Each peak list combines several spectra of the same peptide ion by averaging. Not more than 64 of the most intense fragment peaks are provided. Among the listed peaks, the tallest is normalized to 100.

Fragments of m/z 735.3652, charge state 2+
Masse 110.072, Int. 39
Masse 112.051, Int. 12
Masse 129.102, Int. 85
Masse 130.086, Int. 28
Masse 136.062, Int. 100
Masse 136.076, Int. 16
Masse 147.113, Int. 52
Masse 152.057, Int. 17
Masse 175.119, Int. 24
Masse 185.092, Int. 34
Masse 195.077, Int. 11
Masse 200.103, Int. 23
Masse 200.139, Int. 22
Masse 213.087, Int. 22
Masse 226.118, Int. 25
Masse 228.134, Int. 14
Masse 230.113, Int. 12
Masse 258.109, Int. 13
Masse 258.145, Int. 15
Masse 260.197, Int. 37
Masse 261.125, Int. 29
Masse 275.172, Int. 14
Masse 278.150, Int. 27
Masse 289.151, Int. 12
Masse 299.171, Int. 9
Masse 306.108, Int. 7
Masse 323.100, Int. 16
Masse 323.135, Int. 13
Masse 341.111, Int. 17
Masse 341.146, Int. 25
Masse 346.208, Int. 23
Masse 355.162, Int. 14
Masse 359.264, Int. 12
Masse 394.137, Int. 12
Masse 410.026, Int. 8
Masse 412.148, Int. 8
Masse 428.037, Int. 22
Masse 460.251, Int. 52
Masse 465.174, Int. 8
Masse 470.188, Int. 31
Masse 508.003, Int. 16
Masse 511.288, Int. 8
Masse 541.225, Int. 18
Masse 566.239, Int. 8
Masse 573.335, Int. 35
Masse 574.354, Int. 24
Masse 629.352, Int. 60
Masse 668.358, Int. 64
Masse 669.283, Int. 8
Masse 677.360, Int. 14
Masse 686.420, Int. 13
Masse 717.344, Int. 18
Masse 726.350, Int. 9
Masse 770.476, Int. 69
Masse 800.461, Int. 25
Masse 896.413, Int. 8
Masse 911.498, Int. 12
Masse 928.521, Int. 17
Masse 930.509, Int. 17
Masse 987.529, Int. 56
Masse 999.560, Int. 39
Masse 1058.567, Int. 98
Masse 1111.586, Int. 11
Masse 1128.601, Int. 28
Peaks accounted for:
ion	m/z
y1	147.113
y2	275.172
y3	346.208
y4	460.251
y5	573.335
y6	686.420
b2	213.087
b3	341.146
b4	470.188
b5	541.225
b6	669.283
y1-H2O	129.102
y1-NH3	130.086
y2-NH3	258.145
b2-H2O	195.077
b3-H2O	323.135
a2	185.092
internal INA	299.171
internal PQE	355.162
Best match: DPQEAQN[Deamidated]IINAQK [fairly confident, 95%]
Modifications: deamidation on N7 | Formula: C61H100N18O24 | Calculated monoisotopic mass: 1468.7158 Da | Bond coverage: 11 of 12 | Protein's organism: Escherichia coli | Order taken from the database: D1-P2

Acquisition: The sample was taken from Escherichia coli. Peptides were fragmented with HCD.